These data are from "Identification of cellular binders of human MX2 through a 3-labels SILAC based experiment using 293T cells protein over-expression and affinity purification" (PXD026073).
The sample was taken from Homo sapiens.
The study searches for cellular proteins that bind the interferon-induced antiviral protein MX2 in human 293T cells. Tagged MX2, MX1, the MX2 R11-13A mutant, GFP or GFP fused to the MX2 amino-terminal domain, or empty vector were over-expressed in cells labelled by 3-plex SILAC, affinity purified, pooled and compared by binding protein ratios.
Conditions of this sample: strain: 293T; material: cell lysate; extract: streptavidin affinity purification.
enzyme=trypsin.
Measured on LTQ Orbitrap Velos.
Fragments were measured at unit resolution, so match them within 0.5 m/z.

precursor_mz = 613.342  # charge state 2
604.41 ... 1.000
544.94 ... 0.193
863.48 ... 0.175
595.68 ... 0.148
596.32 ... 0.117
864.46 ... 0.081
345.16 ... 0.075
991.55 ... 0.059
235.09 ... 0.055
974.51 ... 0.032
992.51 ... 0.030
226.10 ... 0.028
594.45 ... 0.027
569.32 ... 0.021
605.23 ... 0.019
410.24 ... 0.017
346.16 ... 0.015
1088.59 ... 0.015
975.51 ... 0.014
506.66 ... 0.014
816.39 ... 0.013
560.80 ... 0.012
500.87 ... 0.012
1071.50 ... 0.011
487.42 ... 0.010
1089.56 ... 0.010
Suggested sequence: HPQPGAVELAAK[+8.0142]
Chance of being right: 99%
Close rivals: none found
Modified residues: a heavy SILAC label on K12
Share of listed intensity explained: 80%
Bonds covered: 5 of 11
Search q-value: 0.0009
From protein: Multifunctional protein CAD (CAD, P27708)
Stretches of unproven order: P4-E8, L9-A10, A11-K12
Fragment assignments:
604.41 ... 1.000 "parent-H2O++"
544.94 ... 0.193 "y11++"
863.48 ... 0.175 "y9"
595.68 ... 0.148 "?"
596.32 ... 0.117 "?"
864.46 ... 0.081 "y9 13C"
345.16 ... 0.075 "b3-H2O"
991.55 ... 0.059 "y10"
235.09 ... 0.055 "b2"
974.51 ... 0.032 "y10-NH3"
992.51 ... 0.030 "y10 13C"
226.10 ... 0.028 "y2"
594.45 ... 0.027 "?"
569.32 ... 0.021 "?"
605.23 ... 0.019 "?"
410.24 ... 0.017 "y4"
346.16 ... 0.015 "?"
1088.59 ... 0.015 "?"
975.51 ... 0.014 "y10-NH3 13C"
506.66 ... 0.014 "?"
816.39 ... 0.013 "b8"
560.80 ... 0.012 "?"
500.87 ... 0.012 "?"
1071.50 ... 0.011 "?"
487.42 ... 0.010 "?"
1089.56 ... 0.010 "?"